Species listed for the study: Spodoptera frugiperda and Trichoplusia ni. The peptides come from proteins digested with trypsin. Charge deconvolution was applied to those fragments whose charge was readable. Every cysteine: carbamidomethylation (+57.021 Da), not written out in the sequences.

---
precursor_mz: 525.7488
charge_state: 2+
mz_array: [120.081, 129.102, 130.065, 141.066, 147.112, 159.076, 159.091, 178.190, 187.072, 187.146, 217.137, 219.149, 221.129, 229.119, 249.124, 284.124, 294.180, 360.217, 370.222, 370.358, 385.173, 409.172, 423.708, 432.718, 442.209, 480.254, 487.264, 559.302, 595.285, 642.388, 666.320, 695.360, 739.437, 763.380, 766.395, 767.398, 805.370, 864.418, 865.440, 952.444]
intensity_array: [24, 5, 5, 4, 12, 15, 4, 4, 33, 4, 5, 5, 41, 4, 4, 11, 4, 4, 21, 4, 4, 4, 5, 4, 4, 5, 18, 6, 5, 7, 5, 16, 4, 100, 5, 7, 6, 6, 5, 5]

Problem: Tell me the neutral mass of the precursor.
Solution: (m/z − 1.00728) × 2 = 1049.483 Da.

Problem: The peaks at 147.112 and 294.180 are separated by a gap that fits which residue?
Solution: The distance between the peaks is 147.068, which fits the residue mass of phenylalanine (F), 147.068.

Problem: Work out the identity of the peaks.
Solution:
| m/z | ion |
|---|---|
| 763.380 | y6 |
| 187.072 | b2 |
| 120.081 | imm F |
| 159.076 | a2 |
| 147.112 | y1 |
| 284.124 | int PAD |
| 864.418 | y7 |
| 423.708 | y7-18^2 |
| 480.254 | y3 |
| 595.285 | y4 |
| 666.320 | y5 |
| 129.102 | y1-18 |
| 294.180 | y2 |
| 159.091 | imm W |
| 385.173 | b4 |
| 432.718 | y7^2 |

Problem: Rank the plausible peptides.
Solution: GETPADWFK, very high

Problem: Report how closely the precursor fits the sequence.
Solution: A theoretical m/z of 525.7482 puts the error at +1.2 ppm.

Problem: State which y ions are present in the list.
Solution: y1, y2, y3, y4, y5, y6 and y7.

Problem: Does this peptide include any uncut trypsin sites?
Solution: Count: 0.